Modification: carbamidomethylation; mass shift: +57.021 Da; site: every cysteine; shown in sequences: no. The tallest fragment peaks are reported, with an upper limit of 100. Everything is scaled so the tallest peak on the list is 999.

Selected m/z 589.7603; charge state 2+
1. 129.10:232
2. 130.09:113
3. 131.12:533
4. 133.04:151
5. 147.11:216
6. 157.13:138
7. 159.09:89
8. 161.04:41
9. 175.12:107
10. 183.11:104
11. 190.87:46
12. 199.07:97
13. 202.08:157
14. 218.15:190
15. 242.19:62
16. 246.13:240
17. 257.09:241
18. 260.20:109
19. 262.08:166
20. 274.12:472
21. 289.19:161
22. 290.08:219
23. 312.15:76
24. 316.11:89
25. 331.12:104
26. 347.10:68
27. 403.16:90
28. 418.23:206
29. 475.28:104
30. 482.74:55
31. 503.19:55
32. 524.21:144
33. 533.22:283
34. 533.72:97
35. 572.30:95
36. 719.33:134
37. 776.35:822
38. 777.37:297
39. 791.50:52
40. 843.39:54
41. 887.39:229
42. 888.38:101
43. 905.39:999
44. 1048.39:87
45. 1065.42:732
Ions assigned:
129.10 y1-H2O
130.09 y1-NH3
133.04 imm(C(cam))
147.11 y1
159.09 imm(W)
218.15 y2
246.13 a2
262.08 int. CE-CO
274.12 b2
289.19 y3
290.08 int. CE
316.11 int. DEA
347.10 int. CEG
403.16 b3
418.23 y4
524.21 y9-H2O++
719.33 y6
776.35 y7
887.39 y8-H2O
905.39 y8
1048.39 y9-NH3
1065.42 y9
Top hit: ICEGWDEAAK
Certainty: firm, 99%
Mods: only the fixed ones | Theoretical neutral mass: 1177.5074 Da | Share of listed intensity explained: 66% | Backbone bonds with an ion: 8 of 9 | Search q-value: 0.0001

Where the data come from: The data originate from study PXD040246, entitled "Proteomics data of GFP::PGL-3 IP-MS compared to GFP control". The sample derives from Caenorhabditis elegans. Proteins were proteolysed with trypsin. Precursors were fragmented using HCD; instrument: Orbitrap Exploris 480.